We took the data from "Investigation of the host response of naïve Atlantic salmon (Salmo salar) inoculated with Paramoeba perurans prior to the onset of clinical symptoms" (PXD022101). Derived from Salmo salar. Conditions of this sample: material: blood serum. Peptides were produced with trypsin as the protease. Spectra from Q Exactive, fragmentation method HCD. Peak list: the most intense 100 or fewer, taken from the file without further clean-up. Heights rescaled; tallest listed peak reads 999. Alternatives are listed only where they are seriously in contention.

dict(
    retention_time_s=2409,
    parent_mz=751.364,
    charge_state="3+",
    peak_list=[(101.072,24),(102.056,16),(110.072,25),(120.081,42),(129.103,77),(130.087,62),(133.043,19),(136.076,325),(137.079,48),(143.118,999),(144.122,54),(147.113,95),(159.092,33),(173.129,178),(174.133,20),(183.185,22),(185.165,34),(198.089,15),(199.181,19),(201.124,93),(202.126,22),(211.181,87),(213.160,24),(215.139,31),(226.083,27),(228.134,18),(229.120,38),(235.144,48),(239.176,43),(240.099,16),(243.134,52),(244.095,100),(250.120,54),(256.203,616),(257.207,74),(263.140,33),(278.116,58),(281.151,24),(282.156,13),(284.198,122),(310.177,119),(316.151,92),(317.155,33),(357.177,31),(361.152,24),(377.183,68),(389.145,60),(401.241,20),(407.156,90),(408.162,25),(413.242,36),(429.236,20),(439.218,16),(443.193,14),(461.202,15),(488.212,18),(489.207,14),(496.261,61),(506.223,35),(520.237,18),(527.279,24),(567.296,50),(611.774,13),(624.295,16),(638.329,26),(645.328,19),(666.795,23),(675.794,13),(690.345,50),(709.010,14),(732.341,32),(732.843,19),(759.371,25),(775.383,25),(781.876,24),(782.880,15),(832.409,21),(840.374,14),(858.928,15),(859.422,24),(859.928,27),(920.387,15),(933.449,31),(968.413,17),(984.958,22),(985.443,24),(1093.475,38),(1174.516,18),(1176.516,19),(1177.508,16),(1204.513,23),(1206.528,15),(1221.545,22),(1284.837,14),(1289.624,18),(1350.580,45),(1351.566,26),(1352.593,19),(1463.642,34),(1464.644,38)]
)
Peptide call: [Carbamidomethyl]-LLENYVIEQC[Carbamidomethyl]TGHAAWYK
Confidence: 0.70
Alternative assignments: anything else - 0.30
Annotated peaks:
mz,ion
101.072,imm. Q
102.056,imm. E
110.072,imm. H
129.103,y1-H2O
130.087,y1-NH3
133.043,imm. C(cam)
136.076,imm. Y
137.079,imm. Y isotope
143.118,a1
144.122,a1 isotope
147.113,y1
159.092,imm. W
185.165,int VI-CO
213.160,int VI
215.139,int LE-CO
226.083,int EN-H2O
235.144,int YV-CO
243.134,int LE
244.095,int EN
250.120,int NY-CO
256.203,a2
257.207,a2 isotope
263.140,int YV
278.116,int NY
284.198,b2
310.177,y2
357.177,int LEN
377.183,int NYV
389.145,int ENY-H2O
407.156,int ENY
408.162,int ENY isotope
413.242,b3
496.261,y3
506.223,int ENYV
520.237,int LENY
527.279,b4
567.296,y4
638.329,y5
666.795,y11-H2O^2+
675.794,y11^2+
690.345,b5
732.341,y12^2+
732.843,y12^2+ isotope
775.383,y6
781.876,y13^2+
832.409,y7
933.449,y8
984.958,y16^2+
1093.475,y9
1204.513,y10-NH3
1221.545,y10
1350.580,y11